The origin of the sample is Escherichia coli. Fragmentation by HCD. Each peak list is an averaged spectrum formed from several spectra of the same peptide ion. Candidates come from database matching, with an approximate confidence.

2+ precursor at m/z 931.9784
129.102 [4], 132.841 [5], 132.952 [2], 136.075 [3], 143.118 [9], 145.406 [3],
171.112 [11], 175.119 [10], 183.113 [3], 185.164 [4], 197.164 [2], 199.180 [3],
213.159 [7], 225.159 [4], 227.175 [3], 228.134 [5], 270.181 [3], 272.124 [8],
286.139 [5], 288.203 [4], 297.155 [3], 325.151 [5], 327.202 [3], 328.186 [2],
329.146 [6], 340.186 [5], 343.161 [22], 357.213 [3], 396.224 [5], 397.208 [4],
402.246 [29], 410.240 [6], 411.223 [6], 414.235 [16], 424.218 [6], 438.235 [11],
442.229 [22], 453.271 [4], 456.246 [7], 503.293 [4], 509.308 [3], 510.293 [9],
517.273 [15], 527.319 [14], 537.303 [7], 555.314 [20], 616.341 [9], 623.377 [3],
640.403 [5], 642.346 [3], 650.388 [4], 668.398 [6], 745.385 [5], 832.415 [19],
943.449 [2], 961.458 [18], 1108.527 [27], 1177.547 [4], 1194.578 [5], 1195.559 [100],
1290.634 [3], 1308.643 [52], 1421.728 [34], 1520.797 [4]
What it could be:
  GLGDVLISFESEVN[Deamidated]NIR: 0.95
Mods: deamidation on N14
Calculated monoisotopic mass: 1861.9422 Da
Share of listed intensity explained: 82%
Protein match: Thiosulfate-binding protein (cysP, P16700)
Protein positions: 209-225
Taxon: Escherichia coli
Ions assigned:
129.102 [4] [?], 132.841 [5] [?], 132.952 [2] [?], 136.075 [3] [?], 143.118 [9] [a2+], 145.406 [3] [?],
171.112 [11] [b2+], 175.119 [10] [y1+], 183.113 [3] [?], 185.164 [4] [int VL-CO], 197.164 [2] [?], 199.180 [3] [int LI-CO],
213.159 [7] [int VL], 225.159 [4] [?], 227.175 [3] [int LI], 228.134 [5] [b3+], 270.181 [3] [?], 272.124 [8] [int GDV],
286.139 [5] [int LGD], 288.203 [4] [y2+], 297.155 [3] [?], 325.151 [5] [b4-H2O+], 327.202 [3] [?], 328.186 [2] [int DVL],
329.146 [6] [int VN[Deamidated]N], 340.186 [5] [?], 343.161 [22] [b4+], 357.213 [3] [?], 396.224 [5] [?], 397.208 [4] [?],
402.246 [29] [y3+], 410.240 [6] [?], 411.223 [6] [?], 414.235 [16] [a5+], 424.218 [6] [b5-H2O+], 438.235 [11] [?],
442.229 [22] [b5+], 453.271 [4] [?], 456.246 [7] [?], 503.293 [4] [?], 509.308 [3] [?], 510.293 [9] [?],
517.273 [15] [y4+], 527.319 [14] [a6+], 537.303 [7] [b6-H2O+], 555.314 [20] [b6+], 616.341 [9] [y5+], 623.377 [3] [?],
640.403 [5] [a7+], 642.346 [3] [?], 650.388 [4] [b7-H2O+], 668.398 [6] [b7+], 745.385 [5] [y6+], 832.415 [19] [y7+],
943.449 [2] [y8-H2O+], 961.458 [18] [y8+], 1108.527 [27] [y9+], 1177.547 [4] [y10-H2O+], 1194.578 [5] [?], 1195.559 [100] [y10+],
1290.634 [3] [y11-H2O+], 1308.643 [52] [y11+], 1421.728 [34] [y12+], 1520.797 [4] [y13+]